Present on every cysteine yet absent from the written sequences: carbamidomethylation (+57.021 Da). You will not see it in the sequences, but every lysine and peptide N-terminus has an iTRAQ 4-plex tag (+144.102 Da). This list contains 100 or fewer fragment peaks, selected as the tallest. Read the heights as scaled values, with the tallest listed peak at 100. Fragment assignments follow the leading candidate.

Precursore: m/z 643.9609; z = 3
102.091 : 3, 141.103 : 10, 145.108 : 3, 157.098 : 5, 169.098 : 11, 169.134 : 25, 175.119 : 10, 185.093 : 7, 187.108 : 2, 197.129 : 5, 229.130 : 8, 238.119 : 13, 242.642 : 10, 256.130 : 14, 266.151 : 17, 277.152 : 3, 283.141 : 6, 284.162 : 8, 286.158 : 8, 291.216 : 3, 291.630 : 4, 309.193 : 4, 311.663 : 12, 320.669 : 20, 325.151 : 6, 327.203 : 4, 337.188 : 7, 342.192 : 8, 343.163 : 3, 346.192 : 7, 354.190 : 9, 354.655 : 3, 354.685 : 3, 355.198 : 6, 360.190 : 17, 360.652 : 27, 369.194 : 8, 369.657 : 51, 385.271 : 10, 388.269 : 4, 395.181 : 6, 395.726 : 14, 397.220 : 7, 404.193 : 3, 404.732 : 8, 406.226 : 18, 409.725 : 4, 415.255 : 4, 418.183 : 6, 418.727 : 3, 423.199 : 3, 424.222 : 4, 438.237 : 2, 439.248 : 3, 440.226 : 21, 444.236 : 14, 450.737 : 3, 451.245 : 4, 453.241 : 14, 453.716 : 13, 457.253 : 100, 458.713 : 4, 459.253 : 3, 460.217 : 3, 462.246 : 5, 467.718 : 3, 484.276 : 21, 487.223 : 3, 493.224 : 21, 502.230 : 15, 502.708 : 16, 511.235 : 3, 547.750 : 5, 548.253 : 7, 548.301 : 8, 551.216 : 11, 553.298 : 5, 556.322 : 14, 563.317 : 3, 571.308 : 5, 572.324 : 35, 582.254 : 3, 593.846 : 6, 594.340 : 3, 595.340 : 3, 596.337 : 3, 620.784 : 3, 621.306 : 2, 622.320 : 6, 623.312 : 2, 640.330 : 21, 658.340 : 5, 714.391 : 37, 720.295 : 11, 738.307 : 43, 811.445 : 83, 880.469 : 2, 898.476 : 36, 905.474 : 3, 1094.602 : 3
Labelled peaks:
| m/z | ion |
|---|---|
| 175.12 | y1 +R |
| 457.25 | y4 +PGQ |
| 229.13 | y4^2 |
| 556.32 | y5 +V |
| 714.39 | y7 +AS |
| 811.45 | y8 +P |
| 406.23 | y8^2 |
| 898.48 | y9 +S |
| 1094.60 | y11 +PV |
| 415.26 | b2 +RN |
| 582.25 | b3 +S(+79.97) |
| 291.63 | b3^2 |
| 342.19 | y3-H2O |
| 439.25 | y4-H2O |
| 440.23 | y4-NH3 |
| 397.22 | y8-H2O^2 |
| 880.47 | y9-H2O |
| 484.28 | b3-H3PO4 |
| 242.64 | b3-H3PO4^2 |
| 571.31 | b4-H3PO4 |
| 738.31 | b5-H3PO4 |
| 369.66 | b5-H3PO4^2 |
| 418.18 | b6-H3PO4^2 |
| 467.72 | b7-H3PO4^2 |
| 511.24 | b8-H3PO4^2 |
| 551.22 | b8-H2O^2 |
| 141.10 | internal PA-CO |
| 157.10 | internal SP-CO |
| 169.10 | internal PA |
| 169.13 | internal PV-CO |
| 185.09 | internal SP |
| 187.11 | internal VS |
| 197.13 | internal PV |
| 238.12 | internal SPA-H2O |
| 256.13 | internal SPA |
| 266.15 | internal PVS-H2O |
| 283.14 | internal PGQ |
| 284.16 | internal PVS |
| 343.16 | internal SPAS |
| 355.20 | internal VSPA |
| 145.11 | cleaved tag |
Sequence: RNS(+79.97)SS(+79.97)PVSPASVPGQR (confidence 0.95)
Modified residues: phosphorylation on S3 and phosphorylation on S5; Chemical formula: C70[13C]3H126N25[15N]O31P2; Monoisotopic mass: 1928.8629 Da; Precursor error: -1.0 ppm; Explained intensity: 59%; Backbone bonds with an ion: 9 of 15; Protein: Probable E3 ubiquitin-protein ligase IRF2BPL (IRF2BPL, Q9H1B7); Residues: 655-670; Taxon: Homo sapiens; Observed mass: 1928.861 Da

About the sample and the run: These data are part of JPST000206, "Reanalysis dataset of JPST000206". Sample source (organism): Homo sapiens. IMAC phosphopeptide enrichment, iTRAQ labelling (metastatic 116/117, parent 114/115), SCX fractionation, reversed-phase LC-MS/MS on LTQ Orbitrap Velos with HCD or CID fragmentation. The sample: strain: HCT116; material: cells; extract: IMAC phosphopeptide enrichment; itraq mix: metastatic clone (116, 117) and non-metastatic parent clone (114, 115). Enzyme used for proteolysis: trypsin. Acquisition instrument: LTQ Orbitrap Velos.